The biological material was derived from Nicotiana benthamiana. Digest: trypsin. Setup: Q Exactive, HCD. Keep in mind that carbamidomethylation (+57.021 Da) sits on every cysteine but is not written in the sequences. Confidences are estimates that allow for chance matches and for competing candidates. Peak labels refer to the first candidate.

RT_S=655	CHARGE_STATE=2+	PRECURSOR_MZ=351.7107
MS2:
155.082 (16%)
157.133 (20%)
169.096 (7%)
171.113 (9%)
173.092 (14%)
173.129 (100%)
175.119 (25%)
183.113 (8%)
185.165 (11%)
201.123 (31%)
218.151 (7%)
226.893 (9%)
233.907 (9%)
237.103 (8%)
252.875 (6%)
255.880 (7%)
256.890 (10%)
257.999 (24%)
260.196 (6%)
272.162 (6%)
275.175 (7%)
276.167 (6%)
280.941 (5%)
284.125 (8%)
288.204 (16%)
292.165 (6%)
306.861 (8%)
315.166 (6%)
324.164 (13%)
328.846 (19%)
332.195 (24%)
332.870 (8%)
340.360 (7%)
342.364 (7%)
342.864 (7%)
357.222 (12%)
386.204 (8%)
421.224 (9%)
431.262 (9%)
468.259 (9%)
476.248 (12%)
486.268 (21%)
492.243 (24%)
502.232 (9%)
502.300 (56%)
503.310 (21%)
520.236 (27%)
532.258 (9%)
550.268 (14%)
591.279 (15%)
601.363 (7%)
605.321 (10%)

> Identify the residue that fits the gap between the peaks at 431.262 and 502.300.
The peaks are 71.038 apart, matching alanine (A) with residue mass 71.037.

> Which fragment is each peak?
{"173.129": "a2", "183.113": "b2-H2O", "201.123": "b2", "272.162": "b3", "275.175": "y2", "315.166": "y3-NH3", "332.195": "y3", "431.262": "y4", "502.300": "y5", "601.363": "y6"}

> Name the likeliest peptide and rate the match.
TVAVGQK (secure)

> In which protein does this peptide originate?
26S proteasome regulatory subunit RPN7 (LOC104230588, A0A1U7WT12, Nicotiana sylvestris), residues 128 to 134; number of other genes with the same peptide: 2.

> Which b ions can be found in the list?
b2 and b3.

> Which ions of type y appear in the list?
y2, y3, y4, y5 and y6.

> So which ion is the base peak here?
Peak m/z 173.129 -> a2: the first 2 residues (TV), charge 1+, minus CO.